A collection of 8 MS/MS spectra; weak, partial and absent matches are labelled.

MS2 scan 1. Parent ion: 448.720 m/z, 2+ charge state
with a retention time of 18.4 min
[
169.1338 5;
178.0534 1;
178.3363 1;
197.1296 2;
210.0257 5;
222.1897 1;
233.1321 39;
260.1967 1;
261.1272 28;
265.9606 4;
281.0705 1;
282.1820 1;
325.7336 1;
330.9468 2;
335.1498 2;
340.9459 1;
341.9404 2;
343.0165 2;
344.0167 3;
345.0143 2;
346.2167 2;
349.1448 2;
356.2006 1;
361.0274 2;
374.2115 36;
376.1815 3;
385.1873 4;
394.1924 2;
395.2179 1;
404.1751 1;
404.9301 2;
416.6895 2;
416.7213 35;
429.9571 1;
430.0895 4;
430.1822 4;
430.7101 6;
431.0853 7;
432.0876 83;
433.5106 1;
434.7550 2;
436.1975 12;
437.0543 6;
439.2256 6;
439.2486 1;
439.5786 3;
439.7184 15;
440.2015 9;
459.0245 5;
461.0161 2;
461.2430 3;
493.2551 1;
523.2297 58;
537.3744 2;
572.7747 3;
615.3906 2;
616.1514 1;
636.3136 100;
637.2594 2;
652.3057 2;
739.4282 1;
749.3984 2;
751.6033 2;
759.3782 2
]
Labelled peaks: b2-CH4SO = 197.13; a2 = 233.13; b2 = 261.13; y2 = 335.15; a3 = 346.22; b3-H2O = 356.20; b3 = 374.21; prec-CH4SO²⁺ = 416.72; y3 = 436.20; prec-H2O²⁺ = 439.72; b4 = 461.24; y4 = 523.23; y5 = 636.31; y6 = 749.40
Top candidate: M[+15.9949]ILSTC[+57.0215]R
Conf.: 0.99
Other possibilities: none in contention

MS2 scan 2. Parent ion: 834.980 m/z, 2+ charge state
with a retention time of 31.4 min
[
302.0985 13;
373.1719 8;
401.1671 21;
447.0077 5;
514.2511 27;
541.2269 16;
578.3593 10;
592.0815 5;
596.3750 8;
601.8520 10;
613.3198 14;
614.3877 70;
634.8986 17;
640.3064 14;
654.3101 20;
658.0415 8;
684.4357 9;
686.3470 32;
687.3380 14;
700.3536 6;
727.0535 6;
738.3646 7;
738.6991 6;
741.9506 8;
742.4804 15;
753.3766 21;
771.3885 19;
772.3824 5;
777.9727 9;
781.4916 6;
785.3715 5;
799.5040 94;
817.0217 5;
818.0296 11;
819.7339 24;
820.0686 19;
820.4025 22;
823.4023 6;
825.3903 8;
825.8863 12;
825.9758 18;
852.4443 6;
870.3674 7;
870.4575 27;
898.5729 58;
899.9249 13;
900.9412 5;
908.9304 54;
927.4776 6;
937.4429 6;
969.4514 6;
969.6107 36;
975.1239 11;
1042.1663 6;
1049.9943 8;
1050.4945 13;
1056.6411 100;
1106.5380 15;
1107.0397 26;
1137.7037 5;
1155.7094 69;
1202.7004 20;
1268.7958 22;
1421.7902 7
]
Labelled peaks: b3 = 302.10; a4 = 373.17; b4 = 401.17; b5 = 514.25; y12²⁺ = 578.36; y6-H2O = 596.38; b6 = 613.32; y6 = 614.39; y13²⁺ = 634.90; y14²⁺ = 684.44; b7 = 700.35; y15²⁺ = 741.95; y7 = 742.48; b8-H2O = 753.38; b8 = 771.39; y8-H2O = 781.49; y8 = 799.50; prec-H2O²⁺ = 825.98; b9-H2O = 852.44; b9 = 870.46; y9 = 898.57; b10 = 927.48; y10 = 969.61; y11 = 1056.64; y12-H2O = 1137.70; y12 = 1155.71; y13 = 1268.80; b15 = 1421.79
Top candidate: DADVIVSAVGKPGLVTK
Conf.: 0.99
Other possibilities: none in contention

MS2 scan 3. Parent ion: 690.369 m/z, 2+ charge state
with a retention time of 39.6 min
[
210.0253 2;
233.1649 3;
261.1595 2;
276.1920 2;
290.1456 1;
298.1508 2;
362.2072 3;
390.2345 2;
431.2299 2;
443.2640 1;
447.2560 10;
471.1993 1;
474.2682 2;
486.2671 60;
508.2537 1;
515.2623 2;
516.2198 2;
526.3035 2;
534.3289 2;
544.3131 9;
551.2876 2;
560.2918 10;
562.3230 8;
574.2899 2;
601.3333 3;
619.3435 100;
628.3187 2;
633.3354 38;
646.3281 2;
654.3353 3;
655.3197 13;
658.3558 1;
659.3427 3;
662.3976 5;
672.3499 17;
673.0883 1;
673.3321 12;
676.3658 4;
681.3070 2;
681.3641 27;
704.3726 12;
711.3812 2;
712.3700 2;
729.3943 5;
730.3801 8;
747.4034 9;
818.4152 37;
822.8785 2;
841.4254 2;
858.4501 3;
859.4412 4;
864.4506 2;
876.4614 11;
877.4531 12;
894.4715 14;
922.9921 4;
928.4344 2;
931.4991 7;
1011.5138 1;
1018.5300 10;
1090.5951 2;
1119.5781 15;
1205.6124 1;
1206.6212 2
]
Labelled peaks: a2 = 233.16; b2 = 261.16; y2 = 290.15; b3 = 362.21; b4-H2O = 431.23; y4 = 486.27; a5 = 534.33; b5-H2O = 544.31; y10-H2O²⁺ = 551.29; y10²⁺ = 560.29; b5 = 562.32; y5 = 633.34; b6-H2O = 658.36; b6-NH3 = 659.34; b6 = 676.37; prec-H2O²⁺ = 681.36; y6 = 704.37; b7-H2O = 729.39; b7-NH3 = 730.38; b7 = 747.40; y7 = 818.42; b8-H2O = 876.46; b8-NH3 = 877.45; b8 = 894.47; y8 = 931.50; y9 = 1018.53; b10 = 1090.60; y10 = 1119.58; b11 = 1205.61; b11 M+1 = 1206.62
Top candidate: FLTSLNAFPVDR
Conf.: 0.99
Other possibilities: none in contention

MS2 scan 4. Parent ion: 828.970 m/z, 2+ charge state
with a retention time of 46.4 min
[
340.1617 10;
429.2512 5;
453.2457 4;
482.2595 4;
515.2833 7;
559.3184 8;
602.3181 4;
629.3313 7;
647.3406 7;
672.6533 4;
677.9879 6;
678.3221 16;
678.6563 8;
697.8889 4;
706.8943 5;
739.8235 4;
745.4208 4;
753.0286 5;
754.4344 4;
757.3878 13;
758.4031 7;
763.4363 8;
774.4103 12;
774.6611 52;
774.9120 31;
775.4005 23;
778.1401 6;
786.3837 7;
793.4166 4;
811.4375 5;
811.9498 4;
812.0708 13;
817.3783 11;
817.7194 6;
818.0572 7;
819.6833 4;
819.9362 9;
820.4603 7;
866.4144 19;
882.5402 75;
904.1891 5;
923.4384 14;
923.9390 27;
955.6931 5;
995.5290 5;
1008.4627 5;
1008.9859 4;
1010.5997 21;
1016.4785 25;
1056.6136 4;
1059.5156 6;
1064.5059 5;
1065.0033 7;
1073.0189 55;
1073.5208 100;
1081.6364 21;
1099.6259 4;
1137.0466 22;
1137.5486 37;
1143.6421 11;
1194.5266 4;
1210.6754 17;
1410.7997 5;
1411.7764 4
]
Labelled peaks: b4-H2O = 429.25; y5 = 559.32; b6-H2O = 629.33; b6 = 647.34; b7-H2O = 757.39; b7 = 775.40; prec-NH3²⁺ = 820.46; y8 = 882.54; y9 = 1010.60; y10 = 1081.64; y11 = 1210.68; y13 = 1410.80; b13 = 1411.78
Top candidate: VFSIEAQPIIELAAR
Conf.: 0.99
Other possibilities: none in contention

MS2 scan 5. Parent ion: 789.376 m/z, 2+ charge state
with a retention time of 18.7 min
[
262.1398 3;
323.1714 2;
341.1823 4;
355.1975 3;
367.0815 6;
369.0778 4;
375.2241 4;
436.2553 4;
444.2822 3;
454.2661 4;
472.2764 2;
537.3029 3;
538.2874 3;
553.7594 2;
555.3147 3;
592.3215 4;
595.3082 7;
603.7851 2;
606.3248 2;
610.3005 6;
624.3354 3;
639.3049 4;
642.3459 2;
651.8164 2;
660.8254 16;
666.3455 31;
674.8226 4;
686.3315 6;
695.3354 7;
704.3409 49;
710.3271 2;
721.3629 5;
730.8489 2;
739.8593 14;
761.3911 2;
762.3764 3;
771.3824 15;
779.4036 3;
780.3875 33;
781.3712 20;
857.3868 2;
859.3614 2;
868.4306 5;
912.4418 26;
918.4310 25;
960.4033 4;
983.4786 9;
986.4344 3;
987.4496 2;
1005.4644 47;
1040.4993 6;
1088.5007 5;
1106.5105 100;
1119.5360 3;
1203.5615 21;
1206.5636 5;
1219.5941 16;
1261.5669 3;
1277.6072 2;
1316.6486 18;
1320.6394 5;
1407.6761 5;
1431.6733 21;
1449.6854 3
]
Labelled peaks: y6 = 592.32; y11²⁺ = 603.79; y12²⁺ = 639.30; y13²⁺ = 674.82; y7-NH3 = 704.34; b8 = 710.33; y7 = 721.36; b9 = 857.39; y8 = 868.43; b10 = 986.43; y10 = 1119.54; y11 = 1206.56; y12 = 1277.61
Top candidate: TGAAASNHFEGGGFVR
Conf.: 0.90
Other possibilities: none in contention

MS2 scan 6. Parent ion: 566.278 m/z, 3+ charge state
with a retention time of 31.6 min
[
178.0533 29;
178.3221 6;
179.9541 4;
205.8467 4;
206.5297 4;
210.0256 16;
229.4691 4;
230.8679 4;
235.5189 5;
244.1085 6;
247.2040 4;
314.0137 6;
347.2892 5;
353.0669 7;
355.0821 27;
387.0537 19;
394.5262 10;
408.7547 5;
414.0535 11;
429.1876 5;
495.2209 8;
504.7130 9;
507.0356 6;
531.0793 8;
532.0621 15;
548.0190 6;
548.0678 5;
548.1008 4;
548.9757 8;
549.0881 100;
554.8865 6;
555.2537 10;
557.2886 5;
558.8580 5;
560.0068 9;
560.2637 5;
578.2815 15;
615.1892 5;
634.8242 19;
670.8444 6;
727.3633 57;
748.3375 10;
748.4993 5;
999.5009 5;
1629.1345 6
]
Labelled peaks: b2 = 244.11; b4 = 429.19; y9²⁺ = 578.28; y10²⁺ = 634.82; y12²⁺ = 727.36
Top candidate: GWNALFIENHDQPR
Conf.: 0.60
Other possibilities: none in contention

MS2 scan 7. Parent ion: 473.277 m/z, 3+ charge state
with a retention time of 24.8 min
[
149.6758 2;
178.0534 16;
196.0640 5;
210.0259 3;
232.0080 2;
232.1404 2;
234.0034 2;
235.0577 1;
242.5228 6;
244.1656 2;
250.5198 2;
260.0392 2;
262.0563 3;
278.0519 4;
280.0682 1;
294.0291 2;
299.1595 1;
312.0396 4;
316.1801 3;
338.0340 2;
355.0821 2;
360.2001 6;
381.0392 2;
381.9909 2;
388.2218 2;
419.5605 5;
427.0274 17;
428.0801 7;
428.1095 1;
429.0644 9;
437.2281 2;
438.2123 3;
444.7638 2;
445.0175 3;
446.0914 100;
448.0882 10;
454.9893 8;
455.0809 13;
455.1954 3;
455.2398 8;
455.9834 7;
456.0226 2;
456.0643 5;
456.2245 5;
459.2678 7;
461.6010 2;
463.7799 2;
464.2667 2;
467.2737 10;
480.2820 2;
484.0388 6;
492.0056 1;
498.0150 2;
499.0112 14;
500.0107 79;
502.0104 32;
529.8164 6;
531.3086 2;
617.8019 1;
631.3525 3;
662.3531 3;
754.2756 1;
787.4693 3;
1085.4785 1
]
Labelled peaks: y2 = 232.14; y6²⁺ = 316.18; y3 = 360.20; b8²⁺ = 444.76; y4 = 459.27; y9²⁺ = 463.78; prec-H2O³⁺ = 467.27; b9²⁺ = 480.28; b10²⁺ = 529.82; y6 = 631.35; b7 = 787.47
Top candidate: YSLKPVVTAVQGR
Conf.: 0.90
Other possibilities: none in contention

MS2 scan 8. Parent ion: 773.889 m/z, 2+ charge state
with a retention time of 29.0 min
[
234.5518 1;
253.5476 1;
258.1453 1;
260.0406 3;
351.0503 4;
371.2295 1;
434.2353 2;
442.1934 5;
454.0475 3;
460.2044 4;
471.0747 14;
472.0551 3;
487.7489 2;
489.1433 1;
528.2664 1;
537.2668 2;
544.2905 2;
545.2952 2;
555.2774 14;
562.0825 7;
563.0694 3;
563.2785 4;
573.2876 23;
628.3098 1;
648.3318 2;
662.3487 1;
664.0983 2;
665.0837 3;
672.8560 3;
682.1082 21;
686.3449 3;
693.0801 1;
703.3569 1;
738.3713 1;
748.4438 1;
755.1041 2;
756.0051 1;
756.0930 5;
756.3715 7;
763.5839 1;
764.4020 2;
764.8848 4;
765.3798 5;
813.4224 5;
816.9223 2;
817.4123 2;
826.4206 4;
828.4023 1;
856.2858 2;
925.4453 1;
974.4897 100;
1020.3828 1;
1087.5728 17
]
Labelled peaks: int(SGL) = 258.15; int(SGLL) = 371.23; y4 = 434.24; b5-H2O = 442.19; b5 = 460.20; y9²⁺ = 487.75; y10²⁺ = 544.29; a6 = 545.30; b6-H2O = 555.28; y5 = 563.28; b6 = 573.29; y6 = 662.35; y13²⁺ = 672.86; prec-H2O²⁺ = 764.88; prec-NH3²⁺ = 765.38; y9 = 974.49; y10 = 1087.57
Top candidate: SDSGLLPTNVEGTTR
Conf.: 0.90
Other possibilities: none in contention

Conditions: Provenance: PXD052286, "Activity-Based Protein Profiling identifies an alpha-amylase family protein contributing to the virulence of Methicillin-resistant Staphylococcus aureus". This one is from Staphylococcus aureus. Activity-based protein profiling was used to find active retaining glycosidases in methicillin-resistant Staphylococcus aureus as possible drug targets. Live USA300 JE2 cells were labelled with a cocktail of three biotinylated glycosidase probes or with DMSO vehicle, in three biological replicates, and the probe-bound proteins were enriched on streptavidin and identified by LC-MS/MS. Candidate enzymes were then tested by CRISPRi silencing for growth, biofilm formation and virulence. Conditions of this sample: strain: USA300 JE2; material: cells; medium: tryptic soy agar with 100 mM MgCl2; time: 24 h growth; extract: streptavidin enrichment of probe-labelled proteins. Peptides were produced with trypsin as the protease. Spectra from LTQ Orbitrap, fragmentation method CID.